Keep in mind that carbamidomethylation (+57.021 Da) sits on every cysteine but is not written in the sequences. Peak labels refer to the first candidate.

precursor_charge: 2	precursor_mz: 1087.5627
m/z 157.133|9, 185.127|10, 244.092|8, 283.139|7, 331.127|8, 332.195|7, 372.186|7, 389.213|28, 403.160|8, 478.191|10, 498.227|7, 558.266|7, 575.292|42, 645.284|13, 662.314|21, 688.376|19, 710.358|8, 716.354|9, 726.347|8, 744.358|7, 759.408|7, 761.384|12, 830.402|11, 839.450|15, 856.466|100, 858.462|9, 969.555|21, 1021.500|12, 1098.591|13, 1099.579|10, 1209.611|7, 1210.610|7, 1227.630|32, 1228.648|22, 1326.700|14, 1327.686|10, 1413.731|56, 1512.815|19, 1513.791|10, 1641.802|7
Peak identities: a2 (157.133), b2 (185.127), internal NE (244.092), internal SNE (331.127), b3 (332.195), y3-NH3 (372.186), y3 (389.213), internal FSNE (478.191), y4-NH3 (558.266), y4 (575.292), b6-NH3 (645.284), b6 (662.314), y5 (688.376), internal PALWNQ (710.358), b7-NH3 (744.358), y6 (759.408), b7 (761.384), b8-H2O (830.402), y7 (856.466), y8 (969.555), y9 (1098.591), y10-H2O (1209.611), y10-NH3 (1210.610), y10 (1227.630), y11 (1326.700), y12 (1413.731), y13 (1512.815)
Candidates, best first:
  AIFSNEVSVEELPALWNQK	99%
Molecular formula: C99H152N24O31 | Theoretical neutral mass: 2173.1055 Da | Share of listed intensity explained: 79% | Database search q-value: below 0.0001 | Protein: Metal-dependent carboxypeptidase (BATR1942_08895, A0ABN3ZD92) | Location: 369-387 | Taxon: Bacillus atrophaeus | Neutral mass: 2173.111 Da

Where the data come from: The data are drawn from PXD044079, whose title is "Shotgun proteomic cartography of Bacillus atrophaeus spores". Species: Bacillus atrophaeus ATCC 9372. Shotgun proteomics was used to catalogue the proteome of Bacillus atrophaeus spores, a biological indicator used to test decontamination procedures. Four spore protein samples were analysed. Recorded for this sample: strain: ATCC 9372; material: spores; extract: SDS-PAGE single band, trypsin digest. Proteins were proteolysed with trypsin. Which instrument? Q Exactive HF.